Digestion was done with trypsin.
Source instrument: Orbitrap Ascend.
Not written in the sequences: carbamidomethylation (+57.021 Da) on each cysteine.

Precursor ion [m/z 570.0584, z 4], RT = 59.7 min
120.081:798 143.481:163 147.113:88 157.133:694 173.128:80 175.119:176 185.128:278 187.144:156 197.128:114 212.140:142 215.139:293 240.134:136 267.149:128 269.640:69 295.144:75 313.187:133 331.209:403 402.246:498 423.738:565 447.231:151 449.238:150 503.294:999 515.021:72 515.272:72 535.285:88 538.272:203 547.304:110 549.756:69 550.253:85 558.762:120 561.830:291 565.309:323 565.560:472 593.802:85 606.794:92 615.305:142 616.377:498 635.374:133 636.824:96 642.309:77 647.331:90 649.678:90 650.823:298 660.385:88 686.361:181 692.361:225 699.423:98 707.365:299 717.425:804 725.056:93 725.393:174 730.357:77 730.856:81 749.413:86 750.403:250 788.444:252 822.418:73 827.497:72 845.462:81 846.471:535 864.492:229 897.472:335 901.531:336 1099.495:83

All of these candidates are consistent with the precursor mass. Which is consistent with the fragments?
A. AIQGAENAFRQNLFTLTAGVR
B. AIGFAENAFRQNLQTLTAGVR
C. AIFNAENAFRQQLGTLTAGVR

Answer: A (AIQGAENAFRQNLFTLTAGVR). In terms of matched b and y ions, the counts are 12 for A, 7 for B and 7 for C.

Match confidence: 99%
Annotated peaks: 120.081 imm(F) | 157.133 a(2) | 175.119 y(1) | 185.128 b(2) | 187.144 int. TL-CO | 197.128 int. TL-H2O | 215.139 int. TL | 313.187 b(3) | 331.209 y(3) | 402.246 y(4) | 503.294 y(5) | 565.560 prec-H2O++++ | 593.802 b(11)++ | 616.377 y(6) | 642.309 b(12)-NH3++ | 650.823 b(12)++ | 707.365 b(13)++ | 717.425 y(7) | 788.444 y(14)-H2O++ | 822.418 b(15)-H2O++ | 845.462 y(15)-H2O++ | 864.492 y(8)